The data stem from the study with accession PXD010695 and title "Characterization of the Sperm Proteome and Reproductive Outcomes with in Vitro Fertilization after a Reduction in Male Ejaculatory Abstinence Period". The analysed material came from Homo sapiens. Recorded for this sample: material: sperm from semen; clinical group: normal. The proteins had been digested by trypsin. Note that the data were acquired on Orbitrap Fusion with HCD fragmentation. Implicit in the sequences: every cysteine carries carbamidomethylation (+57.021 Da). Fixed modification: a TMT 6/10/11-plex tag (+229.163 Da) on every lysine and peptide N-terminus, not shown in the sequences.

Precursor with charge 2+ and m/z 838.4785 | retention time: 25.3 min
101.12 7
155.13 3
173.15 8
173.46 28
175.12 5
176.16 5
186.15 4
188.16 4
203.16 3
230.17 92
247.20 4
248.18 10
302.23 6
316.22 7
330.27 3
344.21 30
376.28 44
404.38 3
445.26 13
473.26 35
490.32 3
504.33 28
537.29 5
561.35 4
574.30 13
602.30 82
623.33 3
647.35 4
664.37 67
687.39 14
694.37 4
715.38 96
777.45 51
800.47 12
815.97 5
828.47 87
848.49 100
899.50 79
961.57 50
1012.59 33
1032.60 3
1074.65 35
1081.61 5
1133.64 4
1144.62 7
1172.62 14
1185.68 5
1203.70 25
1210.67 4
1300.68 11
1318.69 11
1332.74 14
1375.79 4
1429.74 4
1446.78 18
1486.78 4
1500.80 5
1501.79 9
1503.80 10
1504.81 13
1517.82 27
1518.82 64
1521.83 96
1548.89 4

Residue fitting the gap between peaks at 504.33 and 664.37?
A gap of 160.04 fits cysteine (C) with carbamidomethylation, residue mass 160.03.

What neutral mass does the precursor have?
It is 1674.942 Da, since (m/z − 1.00728) × 2 gives that value.

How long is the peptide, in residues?
Peptide length = 10 residues.

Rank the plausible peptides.
1. NEELIALCQK (confidence 99%)

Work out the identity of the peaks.
848.49 is y5 | 715.38 is b4 | 230.17 is tag ion | 828.47 is b5 | 602.30 is b3 | 899.50 is b6 | 664.37 is y3 | 777.45 is y4 | 961.57 is y6 | 376.28 is y1 | 473.26 is b2 | 1074.65 is y7 | 1012.59 is b7 | 344.21 is b1 | 504.33 is y2 | 1203.70 is y8 | 1172.62 is b8 | 687.39 is a4 | 1332.74 is y9 | 445.26 is a2 | 574.30 is a3 | 800.47 is a5 | 1300.68 is b9 | 316.22 is a1 | 1144.62 is a8 | 1185.68 is y8-H2O

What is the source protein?
Beta-defensin 106 (DEFB106A, Q8N104), residues 40 to 49.

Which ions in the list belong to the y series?
y1, y2, y3, y4, y5, y6, y7, y8 and y9.

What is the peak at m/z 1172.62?
m/z 1172.62 is assigned as b8, that is, the first 8 residues (NEELIALC), charge 1+.

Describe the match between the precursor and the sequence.
Calculated m/z 838.4763 implies an error of +2.6 ppm.